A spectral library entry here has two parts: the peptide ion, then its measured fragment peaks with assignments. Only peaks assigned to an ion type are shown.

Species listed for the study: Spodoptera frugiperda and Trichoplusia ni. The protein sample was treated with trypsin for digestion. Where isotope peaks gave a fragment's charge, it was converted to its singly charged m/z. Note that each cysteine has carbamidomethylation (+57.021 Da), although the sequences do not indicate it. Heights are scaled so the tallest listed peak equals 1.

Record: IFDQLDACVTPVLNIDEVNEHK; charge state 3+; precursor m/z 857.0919
1507.774 0.297 y13
1406.726 1.000 y12
1388.704 0.149 y12-H2O
1210.605 0.445 y10
1097.520 0.447 y9
1080.496 0.145 y9-NH3
983.477 0.243 y8
870.395 0.571 y7
803.391 0.132 b7
755.367 0.270 y6
626.327 0.127 y5
527.257 0.251 y4
504.245 0.216 b4
472.203 0.139 internal DQLD
424.253 0.167 internal PVLN
391.161 0.262 internal FDQ
376.186 0.206 b3
361.153 0.168 internal CVT
357.177 0.166 internal DQL
347.101 0.245 internal DAC
310.212 0.129 internal PVL
298.175 0.122 internal VTP
284.171 0.288 y2
266.161 0.150 y2-H2O
263.102 0.118 internal FD
261.160 0.422 b2
244.093 0.385 internal DQ
233.165 0.764 a2
232.075 0.118 internal AC
228.134 0.150 internal LN
201.123 0.118 internal VT
197.128 0.392 internal PV
169.133 0.413 internal PV-CO
133.043 0.240 immonium C(cam)
120.081 0.647 immonium F
110.071 0.152 immonium H
Estimated probability: 0.99

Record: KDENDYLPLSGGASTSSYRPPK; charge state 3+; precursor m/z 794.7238
1504.777 0.329 y15
1294.638 0.471 y13
1207.606 0.269 y12
1158.537 0.161 b10-NH3
1150.589 0.130 y11
1088.524 0.153 b9
1022.526 0.534 y9
975.438 0.125 b8
935.497 0.371 y8
878.388 1.000 b7
861.365 0.115 b7-NH3
834.449 0.476 y7
765.304 0.216 b6
747.415 0.244 y6
602.243 0.117 b5
341.219 0.352 y3
298.176 0.133 internal PLS
227.102 0.155 b2-NH3
211.144 0.144 internal LP
202.082 0.112 internal SGG
183.149 0.230 internal LP-CO
136.076 0.271 immonium Y
129.102 0.191 y1-H2O
Estimated probability: 0.99